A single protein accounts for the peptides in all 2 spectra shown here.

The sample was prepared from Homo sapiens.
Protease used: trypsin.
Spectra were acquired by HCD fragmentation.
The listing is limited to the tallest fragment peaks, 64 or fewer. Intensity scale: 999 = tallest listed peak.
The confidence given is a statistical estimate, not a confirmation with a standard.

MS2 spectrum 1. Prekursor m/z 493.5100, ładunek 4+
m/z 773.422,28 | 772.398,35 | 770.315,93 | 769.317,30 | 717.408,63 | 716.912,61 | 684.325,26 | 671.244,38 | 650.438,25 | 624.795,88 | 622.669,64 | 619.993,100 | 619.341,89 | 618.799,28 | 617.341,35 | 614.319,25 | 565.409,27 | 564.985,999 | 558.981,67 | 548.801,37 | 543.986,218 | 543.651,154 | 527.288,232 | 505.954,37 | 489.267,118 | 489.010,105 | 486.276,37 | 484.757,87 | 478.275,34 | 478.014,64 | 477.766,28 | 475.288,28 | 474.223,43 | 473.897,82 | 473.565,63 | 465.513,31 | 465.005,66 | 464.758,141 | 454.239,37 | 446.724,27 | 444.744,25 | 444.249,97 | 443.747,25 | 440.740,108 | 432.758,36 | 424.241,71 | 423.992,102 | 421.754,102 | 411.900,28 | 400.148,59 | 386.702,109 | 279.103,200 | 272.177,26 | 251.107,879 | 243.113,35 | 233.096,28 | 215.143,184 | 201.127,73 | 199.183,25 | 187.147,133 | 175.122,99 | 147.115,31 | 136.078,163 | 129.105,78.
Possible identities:
- DYIM[Oxidation]AKYVEHRFARR, 99%
Matched peaks: 564.985 -> y13(3+); 251.107 -> a2; 527.288 -> y12(3+); 279.103 -> b2; 136.078 -> immonium Y; 464.758 -> y14(4+); 489.010 -> parent-18(4+); 423.992 -> y13(4+); 421.754 -> y6(2+); 175.122 -> y1; 619.341 -> y14(3+); 624.795 -> b10-18(2+); 424.241 -> y13(4+) iso1; 465.005 -> y14(4+) iso1; 717.408 -> y11(2+) iso1; 716.912 -> y11(2+); 486.276 -> y7(2+); 617.341 -> y9(2+); 478.275 -> y11(3+); 477.766 -> y7-17(2+); 411.900 -> y9(3+)

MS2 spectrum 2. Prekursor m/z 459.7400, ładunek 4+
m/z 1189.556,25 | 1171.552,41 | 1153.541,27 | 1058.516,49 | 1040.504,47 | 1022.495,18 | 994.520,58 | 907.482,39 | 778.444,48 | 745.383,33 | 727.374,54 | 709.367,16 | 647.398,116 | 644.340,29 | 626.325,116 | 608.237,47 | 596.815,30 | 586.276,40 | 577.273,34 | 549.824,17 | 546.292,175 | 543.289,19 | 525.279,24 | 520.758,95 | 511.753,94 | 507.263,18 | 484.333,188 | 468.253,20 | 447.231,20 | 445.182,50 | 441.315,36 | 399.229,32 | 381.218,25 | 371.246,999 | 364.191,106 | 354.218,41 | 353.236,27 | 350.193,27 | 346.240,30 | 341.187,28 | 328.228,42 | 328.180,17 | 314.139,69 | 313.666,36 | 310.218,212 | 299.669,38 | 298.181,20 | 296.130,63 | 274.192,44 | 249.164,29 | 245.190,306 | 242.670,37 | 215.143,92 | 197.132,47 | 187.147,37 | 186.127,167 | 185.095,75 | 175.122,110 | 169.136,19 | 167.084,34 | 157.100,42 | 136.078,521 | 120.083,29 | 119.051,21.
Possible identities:
- PSLTSGTTPSEMYLPVR, 99%
Matched peaks: 371.246 -> y3; 136.078 -> immonium Y; 310.218 -> int LPV; 484.333 -> y4; 546.292 -> y9(2+); 186.127 -> y3(2+); 647.398 -> y5; 626.325 -> b7-18; 175.122 -> y1; 215.143 -> int LT; 185.095 -> b2; 314.139 -> int PSE; 296.130 -> int PSE-18; 994.520 -> y8; 727.374 -> b8-18; 445.182 -> int PSEM; 1058.516 -> b11; 778.444 -> y6; 197.132 -> int PV; 1040.504 -> b11-18; 274.192 -> y2; 157.100 -> a2; 354.218 -> y3-17; 1171.552 -> b12-18; 907.482 -> y7; 242.670 -> y4(2+); 187.147 -> int LT-28; 167.084 -> b2-18; 745.383 -> b8; 399.229 -> b4; 596.815 -> y10(2+); 644.340 -> b7; 353.236 -> y3-18; 381.218 -> b4-18; 1189.556 -> b12; 525.279 -> b6-18; 468.253 -> b5-18; 298.181 -> b3; 169.136 -> int PV-28; 543.289 -> b6

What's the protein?
Arf-GAP with SH3 domain, ANK repeat and PH domain-containing protein 3 (ASAP3, Q8TDY4).

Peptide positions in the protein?
DYIMAKYVEHRFARR (529-543), PSLTSGTTPSEMYLPVR (831-847).

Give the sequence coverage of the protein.
That is 32 of 903 residues, so 4%.